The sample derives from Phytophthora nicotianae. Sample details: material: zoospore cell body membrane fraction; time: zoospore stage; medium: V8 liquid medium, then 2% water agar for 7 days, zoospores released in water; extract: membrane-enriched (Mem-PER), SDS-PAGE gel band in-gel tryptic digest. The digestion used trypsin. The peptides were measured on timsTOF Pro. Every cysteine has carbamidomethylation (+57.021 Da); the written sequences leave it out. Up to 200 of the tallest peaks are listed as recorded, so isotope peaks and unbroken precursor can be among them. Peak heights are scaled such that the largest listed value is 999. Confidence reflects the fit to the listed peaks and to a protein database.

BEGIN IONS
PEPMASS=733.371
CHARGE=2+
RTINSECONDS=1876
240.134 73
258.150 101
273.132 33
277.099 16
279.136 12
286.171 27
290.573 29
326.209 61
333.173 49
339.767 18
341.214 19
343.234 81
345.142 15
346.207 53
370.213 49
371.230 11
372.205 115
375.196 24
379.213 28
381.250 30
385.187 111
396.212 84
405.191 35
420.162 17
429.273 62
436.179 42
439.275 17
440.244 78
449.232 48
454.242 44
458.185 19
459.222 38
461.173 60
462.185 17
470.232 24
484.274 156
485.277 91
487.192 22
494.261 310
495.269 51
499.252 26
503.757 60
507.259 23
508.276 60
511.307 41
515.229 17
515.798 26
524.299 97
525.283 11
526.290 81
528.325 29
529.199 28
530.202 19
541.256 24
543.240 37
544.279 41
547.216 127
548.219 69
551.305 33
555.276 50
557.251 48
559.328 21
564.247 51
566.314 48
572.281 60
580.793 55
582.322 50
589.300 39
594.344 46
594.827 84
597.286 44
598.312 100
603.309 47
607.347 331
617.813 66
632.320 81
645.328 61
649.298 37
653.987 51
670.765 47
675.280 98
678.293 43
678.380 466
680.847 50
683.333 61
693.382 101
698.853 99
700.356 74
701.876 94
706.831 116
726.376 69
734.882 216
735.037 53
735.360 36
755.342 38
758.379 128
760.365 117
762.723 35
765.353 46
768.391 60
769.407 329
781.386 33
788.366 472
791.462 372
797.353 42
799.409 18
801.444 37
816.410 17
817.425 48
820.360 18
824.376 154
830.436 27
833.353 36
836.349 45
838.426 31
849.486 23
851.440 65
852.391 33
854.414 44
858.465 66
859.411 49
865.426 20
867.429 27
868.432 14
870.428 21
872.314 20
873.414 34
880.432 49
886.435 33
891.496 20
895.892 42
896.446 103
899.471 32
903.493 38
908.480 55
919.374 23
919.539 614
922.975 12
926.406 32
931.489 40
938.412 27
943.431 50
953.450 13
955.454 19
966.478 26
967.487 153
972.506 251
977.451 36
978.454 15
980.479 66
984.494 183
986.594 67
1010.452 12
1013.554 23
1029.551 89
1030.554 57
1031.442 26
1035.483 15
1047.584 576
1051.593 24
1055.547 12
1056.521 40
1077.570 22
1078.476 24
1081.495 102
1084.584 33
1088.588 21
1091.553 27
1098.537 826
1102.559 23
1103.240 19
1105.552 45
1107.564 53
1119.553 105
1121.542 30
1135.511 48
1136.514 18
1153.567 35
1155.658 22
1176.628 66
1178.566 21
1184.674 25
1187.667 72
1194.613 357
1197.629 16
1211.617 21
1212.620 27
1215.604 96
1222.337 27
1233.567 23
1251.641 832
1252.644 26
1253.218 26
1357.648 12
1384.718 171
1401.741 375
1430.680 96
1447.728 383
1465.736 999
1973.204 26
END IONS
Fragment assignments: {"494.261": "y4", "607.347": "y5", "678.380": "y6", "791.462": "y7", "919.539": "y8", "1047.584": "y9", "524.299": "y9++", "1194.613": "y10", "1251.641": "y11", "547.216": "b5", "675.280": "b6", "788.366": "b7", "859.411": "b8", "1119.553": "b10", "1176.628": "y10-H2O", "589.300": "y10-NH3++", "617.813": "y11-NH3++", "529.199": "b5-H2O", "908.480": "b9-CH4SO", "955.454": "b9-NH3", "1055.547": "b10-CH4SO", "760.365": "a7", "1091.553": "a10", "1465.736": "precursor", "495.269": "y4 isotope", "530.202": "b5-H2O isotope", "548.219": "b5 isotope", "1252.644": "y11 isotope"}
Proposed peptide: DVGM[+15.9949]QQLALFEAK
How sure: 99%
PTMs: oxidation on M4; Formula: C64H104N16O21S; Monoisotopic mass: 1464.7283 Da; Matched intensity: 39%; Cleavages seen: 9 of 12; Order not shown by the fragments: D1-V2, E11-K13